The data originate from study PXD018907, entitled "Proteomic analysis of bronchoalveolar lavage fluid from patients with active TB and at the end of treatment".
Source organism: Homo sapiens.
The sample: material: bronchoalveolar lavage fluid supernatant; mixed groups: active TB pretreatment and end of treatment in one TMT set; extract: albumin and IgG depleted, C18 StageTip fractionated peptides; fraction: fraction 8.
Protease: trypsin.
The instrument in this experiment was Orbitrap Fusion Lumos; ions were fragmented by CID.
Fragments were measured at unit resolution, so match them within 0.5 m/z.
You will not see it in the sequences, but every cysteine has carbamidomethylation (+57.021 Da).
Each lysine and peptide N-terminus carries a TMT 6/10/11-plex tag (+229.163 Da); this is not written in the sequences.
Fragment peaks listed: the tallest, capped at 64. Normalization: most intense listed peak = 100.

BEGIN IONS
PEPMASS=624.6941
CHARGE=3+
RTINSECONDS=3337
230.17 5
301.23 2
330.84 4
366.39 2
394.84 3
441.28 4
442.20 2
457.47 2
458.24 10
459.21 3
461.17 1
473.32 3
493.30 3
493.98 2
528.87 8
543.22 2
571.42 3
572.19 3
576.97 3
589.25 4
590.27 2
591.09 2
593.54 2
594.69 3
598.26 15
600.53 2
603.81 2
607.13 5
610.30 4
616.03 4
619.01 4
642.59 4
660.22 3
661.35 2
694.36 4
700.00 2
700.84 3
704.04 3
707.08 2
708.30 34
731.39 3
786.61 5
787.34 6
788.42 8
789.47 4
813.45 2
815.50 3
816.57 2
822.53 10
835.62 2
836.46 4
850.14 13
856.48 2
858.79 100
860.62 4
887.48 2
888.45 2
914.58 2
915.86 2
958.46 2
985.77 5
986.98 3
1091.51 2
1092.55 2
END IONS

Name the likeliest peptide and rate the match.
ACQAAGVAVKPWR 99%

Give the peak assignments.
394.84 b6^2, 441.28 y3-17, 442.20 y3-17 13C, 458.24 y3, 459.21 y3 13C, 493.30 y6^2, 589.25 b3, 590.27 b3 13C, 598.26 y9-17^2 or y9-18^2, 607.13 y9^2, 642.59 y10^2, 660.22 b4, 661.35 b4 13C, 708.30 b10^2, 731.39 b5, 786.61 y12^2, 788.42 b6, 789.47 b6 13C, 815.50 y4, 887.48 b7, 914.58 y5, 958.46 b8, 985.77 y6

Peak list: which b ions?
b3, b4, b5, b6, b7, b8 and b10.